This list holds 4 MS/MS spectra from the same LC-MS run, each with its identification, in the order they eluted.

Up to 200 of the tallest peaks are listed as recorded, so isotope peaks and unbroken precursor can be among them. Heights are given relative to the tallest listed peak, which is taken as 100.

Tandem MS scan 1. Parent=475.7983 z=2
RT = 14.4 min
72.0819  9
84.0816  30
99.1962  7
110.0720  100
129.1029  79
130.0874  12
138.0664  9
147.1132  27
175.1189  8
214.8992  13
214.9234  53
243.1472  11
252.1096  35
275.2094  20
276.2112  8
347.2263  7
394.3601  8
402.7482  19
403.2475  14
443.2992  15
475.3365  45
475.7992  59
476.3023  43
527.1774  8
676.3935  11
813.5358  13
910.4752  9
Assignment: HNKKPAKK (prob. 0.99)
Formula: C42H75N15O10
Calculated mass: 949.5821 Da
Fragment annotation: 84.08 [imm. K-NH3], 110.07 [imm. H], 129.10 [y1-H2O], 130.09 [y1-NH3], 147.11 [y1], 243.15 [int NK], 252.11 [b2], 275.21 [y2], 276.21 [y2 M+1], 402.75 [b7++], 403.25 [b7++ M+1], 443.30 [y4], 475.80 [prec++], 476.30 [prec++ M+1], 676.39 [b6], 813.54 [y7]

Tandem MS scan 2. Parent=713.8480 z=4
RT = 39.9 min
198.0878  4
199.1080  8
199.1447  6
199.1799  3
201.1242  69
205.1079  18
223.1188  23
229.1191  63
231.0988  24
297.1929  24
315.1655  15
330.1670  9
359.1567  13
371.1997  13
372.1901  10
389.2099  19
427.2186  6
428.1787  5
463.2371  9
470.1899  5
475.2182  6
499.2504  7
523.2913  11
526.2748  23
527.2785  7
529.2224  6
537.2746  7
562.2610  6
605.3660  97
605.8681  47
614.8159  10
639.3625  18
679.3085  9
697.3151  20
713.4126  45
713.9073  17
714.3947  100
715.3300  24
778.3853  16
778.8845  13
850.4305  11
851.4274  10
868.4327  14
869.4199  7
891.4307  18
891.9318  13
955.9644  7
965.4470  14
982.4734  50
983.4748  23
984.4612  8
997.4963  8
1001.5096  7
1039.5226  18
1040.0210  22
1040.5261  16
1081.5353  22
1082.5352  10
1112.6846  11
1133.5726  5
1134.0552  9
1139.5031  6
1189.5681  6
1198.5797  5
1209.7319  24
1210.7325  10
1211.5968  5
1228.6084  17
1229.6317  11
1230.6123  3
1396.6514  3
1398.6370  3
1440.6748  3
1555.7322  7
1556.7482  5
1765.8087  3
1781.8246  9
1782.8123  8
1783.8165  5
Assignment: VETEQSTPAKPEPTEFVNNDIHQNK (prob. 0.99)
Formula: C122H190N34O45
Calculated mass: 2851.3624 Da
Fragment annotation: 199.11 [int TP], 201.12 [a2], 229.12 [b2], 231.10 [int ET], 297.19 [int PAK], 330.17 [b3], 359.16 [int TEQ], 372.19 [y3-NH3], 389.21 [y3], 475.22 [int PTEF], 523.29 [int PAKPE], 526.27 [y4], 527.28 [y4 M+1], 562.26 [y14+++], 614.82 [y10++], 639.36 [y5], 778.39 [y13++], 778.88 [y13++ M+1], 850.43 [y7-H2O], 851.43 [y7-H2O M+1], 868.43 [y7], 891.43 [y15++], 891.93 [y15++ M+1], 965.45 [y8-NH3], 982.47 [y8], 983.47 [y8 M+1], 984.46 [b18-NH3++], 1039.52 [y18++], 1040.02 [y18++ M+1], 1040.53 [y18++ M+2], 1081.54 [y9], 1082.54 [y9 M+1], 1133.57 [y20++], 1211.60 [y10-NH3], 1228.61 [y10], 1440.67 [y12-H2O], 1555.73 [y13], 1556.75 [y13 M+1], 1781.82 [y15]

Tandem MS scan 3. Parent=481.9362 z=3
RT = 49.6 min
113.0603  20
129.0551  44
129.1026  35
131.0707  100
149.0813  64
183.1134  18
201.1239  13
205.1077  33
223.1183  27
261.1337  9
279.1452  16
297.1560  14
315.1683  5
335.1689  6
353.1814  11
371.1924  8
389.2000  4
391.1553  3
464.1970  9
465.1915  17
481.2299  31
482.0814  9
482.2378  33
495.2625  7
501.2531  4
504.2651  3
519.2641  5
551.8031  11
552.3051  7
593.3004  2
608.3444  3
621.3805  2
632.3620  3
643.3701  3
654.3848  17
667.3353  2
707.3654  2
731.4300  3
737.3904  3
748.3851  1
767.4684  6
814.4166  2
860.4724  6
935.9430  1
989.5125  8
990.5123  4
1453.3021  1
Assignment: EVIIEEVKEEVK (prob. 0.90)
Formula: C64H110N14O23
Calculated mass: 1442.7868 Da
Fragment annotation: 129.10 [y1-H2O], 201.12 [a2], 495.26 [y8++], 504.27 [y4], 551.80 [y9++], 552.31 [y9++ M+1], 608.34 [y10++], 632.36 [y5], 731.43 [y6], 860.47 [y7], 989.51 [y8], 990.51 [y8 M+1]

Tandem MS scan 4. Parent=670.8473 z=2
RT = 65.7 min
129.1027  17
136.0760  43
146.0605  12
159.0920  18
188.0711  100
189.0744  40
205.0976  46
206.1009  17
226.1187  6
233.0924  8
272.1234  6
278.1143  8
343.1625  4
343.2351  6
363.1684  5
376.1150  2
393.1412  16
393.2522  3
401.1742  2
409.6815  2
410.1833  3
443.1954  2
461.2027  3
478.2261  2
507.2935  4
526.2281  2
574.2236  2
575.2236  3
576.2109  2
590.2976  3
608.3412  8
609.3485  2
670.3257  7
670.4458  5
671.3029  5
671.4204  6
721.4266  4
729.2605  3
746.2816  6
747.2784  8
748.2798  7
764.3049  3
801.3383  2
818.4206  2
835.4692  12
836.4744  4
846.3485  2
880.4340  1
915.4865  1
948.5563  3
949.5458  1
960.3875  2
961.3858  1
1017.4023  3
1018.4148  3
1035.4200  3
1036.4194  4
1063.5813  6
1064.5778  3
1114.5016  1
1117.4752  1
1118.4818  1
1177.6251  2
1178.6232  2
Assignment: YNDINITNFVK (prob. 0.99)
Formula: C61H93N15O19
Calculated mass: 1339.6772 Da
Fragment annotation: 129.10 [y1-H2O], 136.08 [imm. Y], 278.11 [b2], 343.16 [int NDI], 363.17 [int TNF], 376.12 [b3-NH3], 393.14 [b3], 393.25 [y3], 507.29 [y4], 608.34 [y5], 609.35 [y5 M+1], 721.43 [y6], 835.47 [y7], 836.47 [y7 M+1], 948.56 [y8], 1063.58 [y9], 1064.58 [y9 M+1], 1177.63 [y10], 1178.62 [y10 M+1]

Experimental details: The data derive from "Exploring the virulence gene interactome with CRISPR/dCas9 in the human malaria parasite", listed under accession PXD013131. Taxonomy: Plasmodium falciparum 3D7. Formaldehyde cross-linked ring-stage parasites, nuclear chromatin sonicated, anti-HA immunoprecipitation of dCas9-3HA, on-bead trypsin/LysC digestion, C18 StageTip desalting; nanoLC-MS/MS data-dependent label-free on Q Exactive HF-X. Sample conditions: strain: 3D7. The digesting enzyme was trypsin. Spectra from Q Exactive HF-X, fragmentation method HCD.